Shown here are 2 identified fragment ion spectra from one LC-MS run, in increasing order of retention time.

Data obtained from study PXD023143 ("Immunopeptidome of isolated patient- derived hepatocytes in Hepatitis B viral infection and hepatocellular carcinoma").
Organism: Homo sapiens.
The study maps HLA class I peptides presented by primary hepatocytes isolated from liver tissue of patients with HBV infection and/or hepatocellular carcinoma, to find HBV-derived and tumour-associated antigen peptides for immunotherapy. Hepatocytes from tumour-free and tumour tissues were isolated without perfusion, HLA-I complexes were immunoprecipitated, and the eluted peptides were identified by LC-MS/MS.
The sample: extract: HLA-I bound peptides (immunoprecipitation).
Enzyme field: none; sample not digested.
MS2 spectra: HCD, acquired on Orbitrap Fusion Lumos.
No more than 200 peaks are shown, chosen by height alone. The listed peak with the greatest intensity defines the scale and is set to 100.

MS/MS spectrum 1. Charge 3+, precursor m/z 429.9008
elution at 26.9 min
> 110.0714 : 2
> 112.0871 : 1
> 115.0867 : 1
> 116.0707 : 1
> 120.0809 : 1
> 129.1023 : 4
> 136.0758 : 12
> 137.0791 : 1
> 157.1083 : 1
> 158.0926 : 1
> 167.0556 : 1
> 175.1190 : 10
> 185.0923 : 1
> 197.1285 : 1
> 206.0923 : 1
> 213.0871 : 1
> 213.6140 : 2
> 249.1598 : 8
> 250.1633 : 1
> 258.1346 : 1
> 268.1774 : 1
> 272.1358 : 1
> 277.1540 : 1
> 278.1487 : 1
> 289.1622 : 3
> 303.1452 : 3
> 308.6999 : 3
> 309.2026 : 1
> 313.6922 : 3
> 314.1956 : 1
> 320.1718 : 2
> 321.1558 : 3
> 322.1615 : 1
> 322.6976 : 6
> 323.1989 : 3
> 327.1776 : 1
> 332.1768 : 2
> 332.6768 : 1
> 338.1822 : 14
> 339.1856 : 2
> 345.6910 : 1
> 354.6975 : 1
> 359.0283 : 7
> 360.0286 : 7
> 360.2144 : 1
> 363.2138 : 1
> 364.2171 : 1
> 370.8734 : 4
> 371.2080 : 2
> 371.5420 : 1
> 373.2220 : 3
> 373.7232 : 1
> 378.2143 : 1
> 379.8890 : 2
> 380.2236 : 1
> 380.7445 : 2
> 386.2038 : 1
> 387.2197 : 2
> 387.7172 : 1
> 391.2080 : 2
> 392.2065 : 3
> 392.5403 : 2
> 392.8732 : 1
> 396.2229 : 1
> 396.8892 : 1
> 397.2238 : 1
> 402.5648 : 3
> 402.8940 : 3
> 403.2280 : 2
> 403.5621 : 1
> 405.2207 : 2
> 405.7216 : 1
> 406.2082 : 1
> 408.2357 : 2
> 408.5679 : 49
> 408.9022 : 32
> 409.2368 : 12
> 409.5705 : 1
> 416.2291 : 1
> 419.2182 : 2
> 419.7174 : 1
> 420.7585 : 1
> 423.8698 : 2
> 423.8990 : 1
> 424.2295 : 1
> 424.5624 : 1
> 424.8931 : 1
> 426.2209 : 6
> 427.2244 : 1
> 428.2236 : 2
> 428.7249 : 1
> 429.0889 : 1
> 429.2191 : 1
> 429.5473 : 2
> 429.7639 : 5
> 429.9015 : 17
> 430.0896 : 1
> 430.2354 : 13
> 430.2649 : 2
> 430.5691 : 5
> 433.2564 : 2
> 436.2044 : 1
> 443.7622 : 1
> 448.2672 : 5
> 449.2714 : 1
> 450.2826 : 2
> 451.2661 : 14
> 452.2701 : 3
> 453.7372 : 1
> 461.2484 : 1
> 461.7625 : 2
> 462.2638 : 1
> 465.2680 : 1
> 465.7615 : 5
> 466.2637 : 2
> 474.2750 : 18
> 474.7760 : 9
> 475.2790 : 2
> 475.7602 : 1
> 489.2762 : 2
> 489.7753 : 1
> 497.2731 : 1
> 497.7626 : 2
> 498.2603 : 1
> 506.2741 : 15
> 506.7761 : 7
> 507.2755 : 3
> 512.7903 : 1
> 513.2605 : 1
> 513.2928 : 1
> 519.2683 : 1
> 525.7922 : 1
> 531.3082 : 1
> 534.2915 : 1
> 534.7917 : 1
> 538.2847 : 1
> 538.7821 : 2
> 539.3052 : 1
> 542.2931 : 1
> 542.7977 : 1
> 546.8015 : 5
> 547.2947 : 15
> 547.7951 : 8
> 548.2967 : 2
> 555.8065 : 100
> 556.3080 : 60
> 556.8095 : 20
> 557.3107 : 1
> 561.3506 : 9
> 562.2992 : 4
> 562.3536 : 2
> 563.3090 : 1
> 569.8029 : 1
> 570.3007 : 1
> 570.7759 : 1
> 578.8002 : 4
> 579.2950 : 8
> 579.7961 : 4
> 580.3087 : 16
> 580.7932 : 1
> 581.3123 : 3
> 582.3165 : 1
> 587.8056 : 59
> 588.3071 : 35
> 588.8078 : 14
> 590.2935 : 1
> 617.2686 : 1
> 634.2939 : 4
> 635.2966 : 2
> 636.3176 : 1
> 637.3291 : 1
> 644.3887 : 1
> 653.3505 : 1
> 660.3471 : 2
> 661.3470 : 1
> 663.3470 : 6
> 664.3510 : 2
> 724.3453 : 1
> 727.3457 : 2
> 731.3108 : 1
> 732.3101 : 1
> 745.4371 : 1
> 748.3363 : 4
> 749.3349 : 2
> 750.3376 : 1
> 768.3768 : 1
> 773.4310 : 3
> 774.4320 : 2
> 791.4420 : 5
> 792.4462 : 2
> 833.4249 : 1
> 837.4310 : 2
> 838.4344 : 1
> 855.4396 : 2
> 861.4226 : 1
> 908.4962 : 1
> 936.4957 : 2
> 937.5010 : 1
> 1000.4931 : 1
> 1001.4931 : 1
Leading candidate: LYRKM[+15.9949]EIYR, probability 0.99
Fragment matches:
| m/z | ion |
|---|---|
| 112.09 | R-NH3 immonium |
| 136.08 | Y immonium |
| 137.08 | Y immonium isotope |
| 157.11 | y1-H2O |
| 158.09 | y1-NH3 |
| 175.12 | y1 |
| 249.16 | a2 |
| 250.16 | a2 isotope |
| 277.15 | b2 |
| 320.17 | y2-H2O |
| 321.16 | y2-NH3 |
| 322.16 | y2-NH3 isotope |
| 338.18 | y2 |
| 339.19 | y2 isotope |
| 345.69 | b5-H2O^2+ |
| 354.70 | b5^2+ |
| 392.21 | y8^3+ |
| 392.54 | y8^3+ isotope |
| 392.87 | y8^3+ 2nd isotope |
| 396.22 | y6-CH4SO^2+ |
| 408.57 | prec-CH4SO^3+ |
| 408.90 | prec-CH4SO^3+ isotope |
| 409.24 | prec-CH4SO^3+ 2nd isotope |
| 409.57 | prec-CH4SO^3+ 3rd isotope |
| 416.23 | b3-NH3 |
| 419.22 | b6^2+ |
| 419.72 | b6^2+ isotope |
| 423.90 | prec-H2O^3+ |
| 424.23 | prec-NH3^3+ |
| 424.56 | prec-NH3^3+ isotope |
| 424.89 | prec-NH3^3+ 2nd isotope |
| 428.22 | y6^2+ |
| 428.72 | y6^2+ isotope |
| 429.90 | prec^3+ |
| 430.24 | prec^3+ isotope |
| 430.57 | prec^3+ 2nd isotope |
| 433.26 | b3 |
| 448.27 | YRK internal |
| 449.27 | YRK internal isotope |
| 451.27 | y3 |
| 452.27 | y3 isotope |
| 474.28 | y7-CH4SO^2+ |
| 474.78 | y7-CH4SO^2+ isotope |
| 475.28 | y7-CH4SO^2+ 2nd isotope |
| 475.76 | b7^2+ |
| 497.27 | y7-H2O^2+ |
| 497.76 | y7-NH3^2+ |
| 498.26 | y7-NH3^2+ isotope |
| 506.27 | y7^2+ |
| 506.78 | y7^2+ isotope |
| 507.28 | y7^2+ 2nd isotope |
| 555.81 | y8-CH4SO^2+ |
| 556.31 | y8-CH4SO^2+ isotope |
| 556.81 | y8-CH4SO^2+ 2nd isotope |
| 557.31 | y8-CH4SO^2+ 3rd isotope |
| 561.35 | b4 |
| 562.30 | y4-H2O |
| 562.35 | b4 isotope |
| 578.80 | y8-H2O^2+ |
| 579.30 | y8-NH3^2+ |
| 579.80 | y8-NH3^2+ isotope |
| 580.31 | y4 |
| 581.31 | y4 isotope |
| 582.32 | y4 2nd isotope |
| 587.81 | y8^2+ |
| 588.31 | y8^2+ isotope |
| 588.81 | y8^2+ 2nd isotope |
| 644.39 | b5-CH4SO |
| 663.35 | y5-CH4SO |
| 664.35 | y5-CH4SO isotope |
| 727.35 | y5 |
| 773.43 | b6-CH4SO |
| 774.43 | b6-CH4SO isotope |
| 791.44 | y6-CH4SO |
| 792.45 | y6-CH4SO isotope |
| 837.43 | b6 |
| 838.43 | b6 isotope |
| 855.44 | y6 |

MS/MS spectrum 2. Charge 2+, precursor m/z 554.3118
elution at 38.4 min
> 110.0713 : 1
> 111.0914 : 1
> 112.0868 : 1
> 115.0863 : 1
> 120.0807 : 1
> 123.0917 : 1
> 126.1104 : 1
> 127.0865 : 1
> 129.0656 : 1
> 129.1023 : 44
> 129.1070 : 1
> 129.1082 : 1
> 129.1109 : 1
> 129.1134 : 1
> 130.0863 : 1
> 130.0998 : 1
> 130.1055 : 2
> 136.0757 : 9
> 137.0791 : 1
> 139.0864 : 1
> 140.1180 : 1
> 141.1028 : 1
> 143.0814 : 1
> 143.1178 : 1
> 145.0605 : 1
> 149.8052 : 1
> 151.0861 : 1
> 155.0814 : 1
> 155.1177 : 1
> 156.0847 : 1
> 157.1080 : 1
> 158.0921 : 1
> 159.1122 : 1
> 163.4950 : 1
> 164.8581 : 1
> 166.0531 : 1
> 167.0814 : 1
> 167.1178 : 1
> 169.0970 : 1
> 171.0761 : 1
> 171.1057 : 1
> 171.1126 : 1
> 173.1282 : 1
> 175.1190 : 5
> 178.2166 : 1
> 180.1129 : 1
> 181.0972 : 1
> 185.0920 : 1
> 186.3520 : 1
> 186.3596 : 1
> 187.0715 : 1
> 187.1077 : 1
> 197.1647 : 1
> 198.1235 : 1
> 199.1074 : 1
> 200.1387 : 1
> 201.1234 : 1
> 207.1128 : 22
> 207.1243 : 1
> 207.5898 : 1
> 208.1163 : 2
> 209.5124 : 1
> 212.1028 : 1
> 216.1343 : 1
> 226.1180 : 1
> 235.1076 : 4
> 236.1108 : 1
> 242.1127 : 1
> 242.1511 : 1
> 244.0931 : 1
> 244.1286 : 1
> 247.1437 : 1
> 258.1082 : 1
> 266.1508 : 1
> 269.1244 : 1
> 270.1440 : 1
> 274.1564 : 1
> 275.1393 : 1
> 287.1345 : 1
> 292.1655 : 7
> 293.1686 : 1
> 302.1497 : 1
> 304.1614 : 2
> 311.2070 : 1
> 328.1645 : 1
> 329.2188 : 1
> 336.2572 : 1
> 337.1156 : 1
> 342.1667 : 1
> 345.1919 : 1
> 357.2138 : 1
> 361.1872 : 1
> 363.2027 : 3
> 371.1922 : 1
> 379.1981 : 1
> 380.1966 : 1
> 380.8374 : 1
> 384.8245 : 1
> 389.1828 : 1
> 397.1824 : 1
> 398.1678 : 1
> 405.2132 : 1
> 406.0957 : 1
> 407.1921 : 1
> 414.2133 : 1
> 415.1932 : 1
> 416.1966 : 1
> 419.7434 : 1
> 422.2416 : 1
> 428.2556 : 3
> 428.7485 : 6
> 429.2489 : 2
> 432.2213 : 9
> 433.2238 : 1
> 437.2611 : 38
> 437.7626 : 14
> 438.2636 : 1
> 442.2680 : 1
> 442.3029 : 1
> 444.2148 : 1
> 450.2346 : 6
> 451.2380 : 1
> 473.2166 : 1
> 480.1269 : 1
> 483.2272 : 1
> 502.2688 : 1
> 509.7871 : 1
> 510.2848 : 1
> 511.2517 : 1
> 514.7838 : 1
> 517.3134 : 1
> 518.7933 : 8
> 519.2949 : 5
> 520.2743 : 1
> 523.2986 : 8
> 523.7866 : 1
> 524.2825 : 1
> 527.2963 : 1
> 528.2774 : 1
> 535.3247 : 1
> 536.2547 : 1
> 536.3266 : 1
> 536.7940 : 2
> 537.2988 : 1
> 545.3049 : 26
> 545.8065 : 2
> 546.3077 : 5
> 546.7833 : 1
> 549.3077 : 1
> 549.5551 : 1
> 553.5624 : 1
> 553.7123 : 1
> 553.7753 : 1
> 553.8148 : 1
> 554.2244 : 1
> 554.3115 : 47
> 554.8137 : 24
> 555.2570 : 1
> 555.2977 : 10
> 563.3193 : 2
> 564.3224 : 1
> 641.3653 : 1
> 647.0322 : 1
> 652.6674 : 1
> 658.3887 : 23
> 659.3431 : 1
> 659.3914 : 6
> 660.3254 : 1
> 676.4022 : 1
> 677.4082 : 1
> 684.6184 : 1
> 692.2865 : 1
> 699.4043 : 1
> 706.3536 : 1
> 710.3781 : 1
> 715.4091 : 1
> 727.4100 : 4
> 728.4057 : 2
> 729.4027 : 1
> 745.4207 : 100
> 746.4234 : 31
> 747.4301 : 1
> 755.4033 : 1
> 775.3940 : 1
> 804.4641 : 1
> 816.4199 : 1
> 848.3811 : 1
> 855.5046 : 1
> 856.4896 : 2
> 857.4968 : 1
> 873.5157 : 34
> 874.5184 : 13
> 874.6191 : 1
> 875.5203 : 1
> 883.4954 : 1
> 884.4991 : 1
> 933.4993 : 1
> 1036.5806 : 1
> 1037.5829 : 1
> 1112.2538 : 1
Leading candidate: AYKSILQER, probability 0.99
Fragment matches:
| m/z | ion |
|---|---|
| 112.09 | R-NH3 immonium |
| 129.11 | R immonium |
| 136.08 | Y immonium |
| 137.08 | Y immonium isotope |
| 157.11 | y1-H2O |
| 158.09 | y1-NH3 |
| 173.13 | SI-CO internal |
| 175.12 | y1 |
| 198.12 | KS-H2O internal |
| 201.12 | SI internal |
| 207.11 | a2 |
| 208.12 | a2 isotope |
| 216.13 | KS internal |
| 235.11 | b2 |
| 236.11 | b2 isotope |
| 242.15 | LQ internal |
| 258.11 | QE internal |
| 287.13 | y2-NH3 |
| 292.17 | YK internal |
| 293.17 | YK internal isotope |
| 304.16 | y2 |
| 311.21 | KSI-H2O internal |
| 329.22 | KSI internal |
| 345.19 | b3-H2O |
| 361.19 | YKS-H2O internal |
| 363.20 | b3 |
| 371.19 | LQE internal |
| 379.20 | YKS internal |
| 414.21 | y3-H2O |
| 415.19 | y3-NH3 |
| 416.20 | y3-NH3 isotope |
| 422.24 | a4 |
| 428.26 | y7-H2O^2+ |
| 428.75 | y7-NH3^2+ |
| 429.25 | y7-NH3^2+ isotope |
| 432.22 | y3 |
| 433.22 | y3 isotope |
| 437.26 | y7^2+ |
| 437.76 | y7^2+ isotope |
| 438.26 | y7^2+ 2nd isotope |
| 442.27 | SILQ internal |
| 442.30 | KSIL internal |
| 450.23 | b4 |
| 451.24 | b4 isotope |
| 509.79 | y8-H2O^2+ |
| 510.28 | y8-H2O^2+ isotope |
| 518.79 | y8^2+ |
| 519.29 | y8^2+ isotope |
| 527.30 | y4-H2O |
| 528.28 | y4-NH3 |
| 535.32 | a5 |
| 536.33 | a5 isotope |
| 545.30 | y4 |
| 546.31 | y4 isotope |
| 554.31 | prec^2+ |
| 554.81 | prec^2+ isotope |
| 563.32 | b5 |
| 564.32 | b5 isotope |
| 641.37 | y5-NH3 |
| 658.39 | y5 |
| 659.39 | y5 isotope |
| 676.40 | b6 |
| 677.41 | b6 isotope |
| 727.41 | y6-H2O |
| 745.42 | y6 |
| 746.42 | y6 isotope |
| 747.43 | y6 2nd isotope |
| 804.46 | b7 |
| 855.50 | y7-H2O |
| 856.49 | y7-NH3 |
| 857.50 | y7-NH3 isotope |
| 873.52 | y7 |
| 874.52 | y7 isotope |
| 875.52 | y7 2nd isotope |
| 933.50 | b8 |
| 1036.58 | y8 |
| 1037.58 | y8 isotope |